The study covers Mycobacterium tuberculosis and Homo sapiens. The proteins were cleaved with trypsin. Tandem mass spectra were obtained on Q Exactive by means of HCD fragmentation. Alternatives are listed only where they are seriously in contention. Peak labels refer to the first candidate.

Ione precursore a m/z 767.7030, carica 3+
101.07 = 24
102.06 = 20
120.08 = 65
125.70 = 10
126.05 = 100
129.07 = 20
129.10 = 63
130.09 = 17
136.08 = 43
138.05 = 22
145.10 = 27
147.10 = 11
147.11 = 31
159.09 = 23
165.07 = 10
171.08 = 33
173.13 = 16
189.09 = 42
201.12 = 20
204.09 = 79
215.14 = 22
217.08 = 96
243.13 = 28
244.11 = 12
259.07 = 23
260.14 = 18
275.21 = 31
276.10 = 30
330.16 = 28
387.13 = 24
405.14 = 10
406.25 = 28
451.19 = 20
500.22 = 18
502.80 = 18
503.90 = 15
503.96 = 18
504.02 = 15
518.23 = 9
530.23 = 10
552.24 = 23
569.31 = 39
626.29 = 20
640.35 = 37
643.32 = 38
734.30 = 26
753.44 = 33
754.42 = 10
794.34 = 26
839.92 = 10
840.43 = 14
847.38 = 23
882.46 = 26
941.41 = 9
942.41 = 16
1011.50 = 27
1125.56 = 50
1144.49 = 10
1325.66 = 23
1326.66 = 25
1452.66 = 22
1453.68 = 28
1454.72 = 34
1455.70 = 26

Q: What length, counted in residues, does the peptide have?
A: Number of residues: 19.

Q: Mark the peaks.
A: 217.08 is b2; 129.10 is y1-H2O; 1125.56 is y9; 136.08 is Y immonium; 189.09 is a2; 569.31 is y4; 640.35 is y5; 1454.72 is y12; 753.44 is y6; 147.11 is y1; 275.21 is y2; 406.25 is y3; 330.16 is b3; 1011.50 is y8; 882.46 is y7; 734.30 is b6; 1326.66 is y11 iso1; 387.13 is internal EM[+15.9949]Q-H2O; 101.07 is Q immonium; 1325.66 is y11; 847.38 is b7; 102.06 is E immonium; 130.09 is y1-NH3; 839.92 is y14-NH3^2; 405.14 is internal EM[+15.9949]Q; 518.23 is internal LEM[+15.9949]Q

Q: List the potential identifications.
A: TDLEM[+15.9949]QIESLNEELAYMKK [0.99]